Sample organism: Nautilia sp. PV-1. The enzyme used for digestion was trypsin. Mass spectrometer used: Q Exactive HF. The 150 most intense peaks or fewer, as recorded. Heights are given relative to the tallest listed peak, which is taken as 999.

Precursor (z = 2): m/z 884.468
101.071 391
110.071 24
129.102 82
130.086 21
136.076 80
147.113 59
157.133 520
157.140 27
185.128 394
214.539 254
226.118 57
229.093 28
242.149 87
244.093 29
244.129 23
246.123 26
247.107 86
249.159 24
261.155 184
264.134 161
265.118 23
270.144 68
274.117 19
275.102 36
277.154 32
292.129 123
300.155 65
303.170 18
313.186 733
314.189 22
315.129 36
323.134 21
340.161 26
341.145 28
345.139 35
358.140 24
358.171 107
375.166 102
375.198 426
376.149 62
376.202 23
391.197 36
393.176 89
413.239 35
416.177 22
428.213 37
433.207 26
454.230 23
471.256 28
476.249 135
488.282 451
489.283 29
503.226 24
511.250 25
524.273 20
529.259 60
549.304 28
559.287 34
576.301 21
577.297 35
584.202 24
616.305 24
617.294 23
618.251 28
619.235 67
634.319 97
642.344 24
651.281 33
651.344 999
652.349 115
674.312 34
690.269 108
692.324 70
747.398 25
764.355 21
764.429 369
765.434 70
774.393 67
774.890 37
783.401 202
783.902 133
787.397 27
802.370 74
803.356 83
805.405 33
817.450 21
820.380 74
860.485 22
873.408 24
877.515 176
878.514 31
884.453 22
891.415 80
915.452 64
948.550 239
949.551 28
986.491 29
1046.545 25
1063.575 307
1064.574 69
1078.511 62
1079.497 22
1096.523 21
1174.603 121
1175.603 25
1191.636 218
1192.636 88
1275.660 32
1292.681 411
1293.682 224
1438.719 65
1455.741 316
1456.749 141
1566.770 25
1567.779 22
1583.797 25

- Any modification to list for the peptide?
  No.

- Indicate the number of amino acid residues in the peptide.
  Length: 15 residues.

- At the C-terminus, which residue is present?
  It is lysine (K).

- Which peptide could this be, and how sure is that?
  AIQYTQDALIYLNNK (confident)

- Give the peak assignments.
  147.113 [y1+], 261.155 [y2+], 375.198 [y3+], 488.282 [y4+], 651.344 [y5+], 764.429 [y6+], 877.515 [y7+], 948.550 [y8+], 1063.575 [y9+], 1191.636 [y10+], 1292.681 [y11+], 1455.741 [y12+], 1583.797 [y13+], 185.128 [b2+], 313.186 [b3+], 476.249 [b4+], 577.297 [b5+], 820.380 [b7+], 891.415 [b8+], 129.102 [y1-H2O+], 130.086 [y1-NH3+], 244.129 [y2-NH3+], 358.171 [y3-NH3+], 471.256 [y4-NH3+], 634.319 [y5-NH3+], 747.398 [y6-NH3+], 860.485 [y7-NH3+], 1046.545 [y9-NH3+], 1174.603 [y10-NH3+], 1275.660 [y11-NH3+], 1438.719 [y12-NH3+], 1566.770 [y13-NH3+], 783.401 [y13-H2O++], 559.287 [b5-H2O+], 802.370 [b7-H2O+], 803.356 [b7-NH3+], 873.408 [b8-H2O+], 986.491 [b9-H2O+], 157.133 [a2+], 549.304 [a5+], 229.093 [int NN], 242.149 [int IQ], 244.093 [int QD], 247.107 [int YT-H2O], 249.159 [int IY-CO], 264.134 [int QY-CO], 265.118 [int YT], 277.154 [int IY], 292.129 [int QY], 300.155 [int DAL], 315.129 [int QDA], 345.139 [int TQD], 375.166 [int QYT-H2O], 391.197 [int YLN], 393.176 [int QYT], 413.239 [int DALI], 416.177 [int TQDA], 428.213 [int QDAL], 101.071 [imm Q], 136.076 [imm Y], 314.189 [b3+ isotope], 376.202 [y3+ isotope], 489.283 [y4+ isotope], 652.349 [y5+ isotope], 765.434 [y6+ isotope], 783.902 [y13-H2O++ isotope], 878.514 [y7+ isotope], 949.551 [y8+ isotope], 1064.574 [y9+ isotope], 1175.603 [y10-NH3+ isotope], 1192.636 [y10+ isotope], 1293.682 [y11+ isotope], 1456.749 [y12+ isotope], 1567.779 [y13-NH3+ isotope]

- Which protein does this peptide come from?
  YfdX protein (NAMH_1322, B9L5S7, Nautilia profundicola), residues 52 to 66.

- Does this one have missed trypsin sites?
  No.

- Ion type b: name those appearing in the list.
  b2, b3, b4, b5, b7 and b8.